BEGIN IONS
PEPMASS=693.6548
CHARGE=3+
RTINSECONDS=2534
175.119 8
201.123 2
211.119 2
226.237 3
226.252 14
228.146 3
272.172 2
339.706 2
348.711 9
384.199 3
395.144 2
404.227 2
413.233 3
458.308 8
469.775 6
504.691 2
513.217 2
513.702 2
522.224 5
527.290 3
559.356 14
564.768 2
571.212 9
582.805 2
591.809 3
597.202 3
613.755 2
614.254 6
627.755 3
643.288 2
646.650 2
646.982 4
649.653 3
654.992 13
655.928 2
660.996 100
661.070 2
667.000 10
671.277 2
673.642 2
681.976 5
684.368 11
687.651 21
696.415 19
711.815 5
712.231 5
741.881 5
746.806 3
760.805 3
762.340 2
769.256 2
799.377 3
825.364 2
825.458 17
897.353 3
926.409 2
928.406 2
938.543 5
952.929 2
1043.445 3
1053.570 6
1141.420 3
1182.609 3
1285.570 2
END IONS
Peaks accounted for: {"y1 +R": 175.119, "y4 +GIL": 458.308, "y5 +T": 559.356, "y6 +H": 696.415, "y6^2": 348.711, "y7 +E": 825.458, "y7^2": 413.233, "y8 +I": 938.543, "y8^2": 469.775, "y9 +D": 1053.570, "y9^2": 527.290, "y10 +E": 1182.609, "y10^2": 591.809, "y12^2 +GK": 684.368, "y13^2 +D": 741.881, "y16^2 +S[+79.9663]SD": 926.409, "b2 +AR": 228.146, "b3 +S[+79.9663]": 395.144, "b5 +SD": 597.202, "b6 +D": 712.231, "b7 +G": 769.256, "b8 +K": 897.353, "b9^2 +E": 513.702, "b10 +D": 1141.420, "b10^2": 571.212, "b11^2 +I": 627.755, "b13^2 +EH": 760.805, "b17^2": 952.929, "y6-H2O^2": 339.706, "y7-H2O^2": 404.227, "y10-H2O^2": 582.805, "b2-NH3": 211.119, "b4-H3PO4": 384.199, "b6-H3PO4": 614.254, "b7-H3PO4": 671.277, "b8-H3PO4": 799.377, "b9-H3PO4": 928.406, "b9-H2O^2": 504.691, "b10-H3PO4": 1043.445, "b10-H3PO4^2": 522.224, "b12-H3PO4": 1285.570, "b12-H3PO4^2": 643.288, "b13-H3PO4^2": 711.815, "b14-H3PO4^2": 762.340, "prec-H3PO4^3": 660.996, "prec-H2O^3": 687.651}
Matches:
#1 ARS[+79.9663]SDDGKEDIEHTGILR [80%]
#2 ARSS[+79.9663]DDGKEDIEHTGILR [15%]
Precursor neutral mass: 2077.943 Da

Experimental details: The sample was sourced from Arabidopsis thaliana. Sample conditions: strain: Col-0; genotype: wild type; material: root; treatment: abscisic acid (ABA); dose: 50 µM; time: 0 min; extract: phosphopeptide enrichment (HAMMOC). Enzymatic digestion was performed using trypsin. Acquired on Q Exactive with HCD.